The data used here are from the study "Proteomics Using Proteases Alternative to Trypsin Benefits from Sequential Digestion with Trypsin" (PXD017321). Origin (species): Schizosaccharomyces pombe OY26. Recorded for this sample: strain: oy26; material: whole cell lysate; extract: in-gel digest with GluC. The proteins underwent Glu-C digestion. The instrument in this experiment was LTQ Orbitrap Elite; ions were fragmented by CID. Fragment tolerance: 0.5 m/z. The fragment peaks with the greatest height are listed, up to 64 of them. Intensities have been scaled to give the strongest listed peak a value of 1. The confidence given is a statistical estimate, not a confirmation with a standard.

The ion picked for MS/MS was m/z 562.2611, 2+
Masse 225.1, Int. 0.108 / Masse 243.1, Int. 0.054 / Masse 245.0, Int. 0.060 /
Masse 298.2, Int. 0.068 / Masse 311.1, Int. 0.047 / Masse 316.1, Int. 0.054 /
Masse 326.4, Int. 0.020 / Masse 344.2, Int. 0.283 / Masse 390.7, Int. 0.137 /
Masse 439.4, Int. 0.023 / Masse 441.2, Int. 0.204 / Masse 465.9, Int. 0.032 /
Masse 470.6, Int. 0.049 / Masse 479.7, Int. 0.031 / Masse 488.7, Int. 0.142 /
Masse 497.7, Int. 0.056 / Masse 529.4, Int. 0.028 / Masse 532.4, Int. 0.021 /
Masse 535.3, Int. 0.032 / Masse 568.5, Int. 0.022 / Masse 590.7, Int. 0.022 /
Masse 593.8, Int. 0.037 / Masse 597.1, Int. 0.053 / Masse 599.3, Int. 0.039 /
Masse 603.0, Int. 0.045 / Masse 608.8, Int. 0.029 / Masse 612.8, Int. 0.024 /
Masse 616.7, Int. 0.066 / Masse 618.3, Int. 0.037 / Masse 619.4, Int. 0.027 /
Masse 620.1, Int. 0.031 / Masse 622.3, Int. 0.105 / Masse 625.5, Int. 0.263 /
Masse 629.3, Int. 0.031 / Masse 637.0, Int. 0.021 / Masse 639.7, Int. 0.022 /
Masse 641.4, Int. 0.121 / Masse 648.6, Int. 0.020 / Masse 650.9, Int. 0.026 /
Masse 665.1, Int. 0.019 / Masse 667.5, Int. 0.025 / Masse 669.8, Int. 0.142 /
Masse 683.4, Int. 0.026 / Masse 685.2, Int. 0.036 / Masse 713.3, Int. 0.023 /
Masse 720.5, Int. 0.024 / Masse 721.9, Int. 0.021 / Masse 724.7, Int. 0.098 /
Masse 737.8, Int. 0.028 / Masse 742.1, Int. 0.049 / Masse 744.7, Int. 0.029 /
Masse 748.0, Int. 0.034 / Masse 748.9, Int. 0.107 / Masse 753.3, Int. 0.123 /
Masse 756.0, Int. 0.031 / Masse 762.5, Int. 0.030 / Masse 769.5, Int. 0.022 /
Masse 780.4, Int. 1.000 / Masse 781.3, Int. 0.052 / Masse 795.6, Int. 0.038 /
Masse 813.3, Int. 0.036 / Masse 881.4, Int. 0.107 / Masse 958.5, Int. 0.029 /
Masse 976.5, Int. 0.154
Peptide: [Acetyl]-SLTPDEKYE [confident, 99%]
Modified residues: acetylation on the N-terminus
Elemental formula: C49H74N10O20
Bonds covered: 6 of 8
Neutral mass: 1122.508 Da
Stretches of unproven order: S1-L2, D5-E6
Marked peaks: b2-H2O at 225.1, b2 at 243.1, y2 at 311.1, a3 at 316.1, b3 at 344.2, y6++ at 390.7, b4 at 441.2, b8++ or y8-H2O++ at 488.7, b6 at 685.2, y6 at 780.4, y6 isotope at 781.3, b7 at 813.3, y7 at 881.4, b8-H2O at 958.5, b8 at 976.5